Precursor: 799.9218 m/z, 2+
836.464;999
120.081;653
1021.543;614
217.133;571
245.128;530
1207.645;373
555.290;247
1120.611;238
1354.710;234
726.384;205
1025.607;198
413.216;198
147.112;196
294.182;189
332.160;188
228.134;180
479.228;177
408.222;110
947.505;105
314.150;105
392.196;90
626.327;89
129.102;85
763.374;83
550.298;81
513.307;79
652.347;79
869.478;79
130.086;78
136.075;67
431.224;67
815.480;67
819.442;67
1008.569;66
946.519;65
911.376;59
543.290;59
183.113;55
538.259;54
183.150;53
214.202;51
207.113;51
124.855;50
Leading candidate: FPFSVGQPLAFNFK
Confidence: firm
Runners-up: none
Modified residues: none
Elemental formula: C80H111N17O18
Theoretical neutral mass: 1597.8293 Da
Share of listed intensity explained: 80%
Backbone bonds with an ion: 11 of 13
From protein: Vesicle-fusing ATPase (NEZAVI_LOCUS5913, A0A9P0MH30)
Protein positions: 127-140
Species: Nezara viridula
Order not fixed by the main ion series: G6-Q7, P8-L9
What each peak is: 147.112 y1; 294.182 y2; 408.222 y3; 555.290 y4; 626.327 y5; 836.464 y7; 1021.543 y9; 1120.611 y10; 1207.645 y11; 1354.710 y12; 726.384 y13++; 245.128 b2; 392.196 b3; 479.228 b4; 763.374 b7; 129.102 y1-H2O; 130.086 y1-NH3; 538.259 y4-NH3; 819.442 y7-NH3; 217.133 a2; 314.150 int(PFS-H2O); 332.160 int(PFS); 431.224 int(PFSV); 543.290 int(PLAFN); 120.081 imm. F

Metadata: The sample analysed here came from Nezara viridula. The sample: material: salivary glands; sex and stage: mature female; extract: soluble protein extract, trypsin digest. The sample was digested using trypsin. What were the spectra measured on? Q Exactive Plus.